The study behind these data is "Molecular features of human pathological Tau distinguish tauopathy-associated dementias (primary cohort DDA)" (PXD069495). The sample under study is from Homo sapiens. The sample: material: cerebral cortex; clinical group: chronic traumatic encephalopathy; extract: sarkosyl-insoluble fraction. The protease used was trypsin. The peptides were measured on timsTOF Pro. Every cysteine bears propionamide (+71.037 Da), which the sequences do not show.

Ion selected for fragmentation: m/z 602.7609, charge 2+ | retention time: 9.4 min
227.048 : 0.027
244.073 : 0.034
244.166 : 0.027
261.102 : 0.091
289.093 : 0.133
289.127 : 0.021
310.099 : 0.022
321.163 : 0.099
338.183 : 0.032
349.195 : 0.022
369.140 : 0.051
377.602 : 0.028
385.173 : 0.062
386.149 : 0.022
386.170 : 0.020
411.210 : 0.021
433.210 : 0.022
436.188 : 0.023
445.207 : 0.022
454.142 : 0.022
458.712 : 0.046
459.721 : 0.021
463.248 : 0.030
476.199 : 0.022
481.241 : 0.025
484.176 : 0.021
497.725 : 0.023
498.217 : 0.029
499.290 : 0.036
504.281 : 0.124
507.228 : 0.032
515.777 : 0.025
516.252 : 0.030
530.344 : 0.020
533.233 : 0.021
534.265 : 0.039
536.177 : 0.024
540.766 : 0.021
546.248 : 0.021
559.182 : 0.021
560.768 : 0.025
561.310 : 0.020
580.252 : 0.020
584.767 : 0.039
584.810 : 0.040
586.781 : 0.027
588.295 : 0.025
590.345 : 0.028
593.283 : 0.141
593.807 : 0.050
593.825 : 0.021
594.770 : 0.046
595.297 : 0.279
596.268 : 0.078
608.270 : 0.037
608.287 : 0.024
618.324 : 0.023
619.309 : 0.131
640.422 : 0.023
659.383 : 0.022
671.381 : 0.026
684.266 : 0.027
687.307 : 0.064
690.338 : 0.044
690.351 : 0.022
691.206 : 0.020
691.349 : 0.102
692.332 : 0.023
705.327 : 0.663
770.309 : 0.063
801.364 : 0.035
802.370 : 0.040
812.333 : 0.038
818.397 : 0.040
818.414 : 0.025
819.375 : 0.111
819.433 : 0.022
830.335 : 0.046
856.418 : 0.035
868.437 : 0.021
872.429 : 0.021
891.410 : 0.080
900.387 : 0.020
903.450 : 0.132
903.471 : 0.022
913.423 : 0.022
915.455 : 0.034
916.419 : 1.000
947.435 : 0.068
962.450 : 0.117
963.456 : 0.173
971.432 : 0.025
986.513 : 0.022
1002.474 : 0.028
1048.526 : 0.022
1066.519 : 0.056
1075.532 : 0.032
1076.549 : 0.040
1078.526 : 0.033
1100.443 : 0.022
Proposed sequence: NCPNPTADCK
Posterior probability: 99%
Molecular formula: C47H77N15O18S2
Theoretical neutral mass: 1203.5012 Da
Intensity explained: 42%
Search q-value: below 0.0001
Protein match: CD59 glycoprotein (CD59, P13987)
Location: 30-39
Protein's organism: Homo sapiens
Precursor neutral mass: 1203.507 Da
Residues whose order the peaks leave open: N1-C2, C9-K10
Fragment matches: y_2 (321.163), y_3 (436.188), y_4 (507.228), y_5 (608.270), y_6 (705.327), y_7 (819.375), y_8 (916.419), y_8(2+) (458.712), b_2 (289.093), b_3 (386.149), y_6-H2O (687.307), y_7-H2O (801.364), a_2 (261.102), int PTAD (385.173), int PNPTA (481.241), int PNPTAD (596.268)